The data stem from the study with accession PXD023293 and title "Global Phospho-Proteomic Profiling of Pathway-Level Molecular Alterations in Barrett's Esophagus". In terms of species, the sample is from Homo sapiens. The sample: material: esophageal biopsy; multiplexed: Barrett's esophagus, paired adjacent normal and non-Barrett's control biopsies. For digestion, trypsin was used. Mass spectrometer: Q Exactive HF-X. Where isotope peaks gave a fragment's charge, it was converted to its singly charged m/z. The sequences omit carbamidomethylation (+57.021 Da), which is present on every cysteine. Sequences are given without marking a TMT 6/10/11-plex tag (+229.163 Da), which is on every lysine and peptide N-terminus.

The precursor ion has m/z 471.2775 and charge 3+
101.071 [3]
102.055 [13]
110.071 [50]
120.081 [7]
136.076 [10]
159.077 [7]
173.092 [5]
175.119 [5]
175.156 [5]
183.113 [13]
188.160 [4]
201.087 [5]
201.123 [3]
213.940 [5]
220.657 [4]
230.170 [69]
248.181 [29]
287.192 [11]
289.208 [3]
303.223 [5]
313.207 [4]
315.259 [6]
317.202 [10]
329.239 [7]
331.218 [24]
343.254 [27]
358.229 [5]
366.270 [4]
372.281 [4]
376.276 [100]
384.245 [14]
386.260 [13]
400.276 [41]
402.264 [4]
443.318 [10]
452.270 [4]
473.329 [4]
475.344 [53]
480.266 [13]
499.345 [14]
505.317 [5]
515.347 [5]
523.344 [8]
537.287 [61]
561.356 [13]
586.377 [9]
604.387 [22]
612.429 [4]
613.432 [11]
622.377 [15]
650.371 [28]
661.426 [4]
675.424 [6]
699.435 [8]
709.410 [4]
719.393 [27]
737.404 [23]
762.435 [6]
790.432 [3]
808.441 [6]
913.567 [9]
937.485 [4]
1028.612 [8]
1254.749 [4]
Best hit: SYGLSAEVK (99%)
Error: -1.2 ppm
Intensity explained: 57%
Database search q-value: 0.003
Peptide ends: one end was not made by the enzyme
Order taken from the database: none
Fragment assignments: immonium E at 102.055, immonium Y at 136.076, internal-SA at 159.077, internal-AE-CO at 173.092, internal-LS-H2O at 183.113, internal-AE at 201.087, internal-LS at 201.123, cleaved tag at 230.170, a(1) at 289.208, b(1) at 317.202, y(1) at 376.276, a(2) at 452.270, y(2) at 475.344, b(2) at 480.266, b(3) at 537.287, y(3)-H2O at 586.377, y(3) at 604.387, a(4) at 622.377, b(4) at 650.371, y(4) at 675.424, a(5) at 709.410, b(5)-H2O at 719.393, b(5) at 737.404, b(6)-H2O at 790.432, b(6) at 808.441, b(7) at 937.485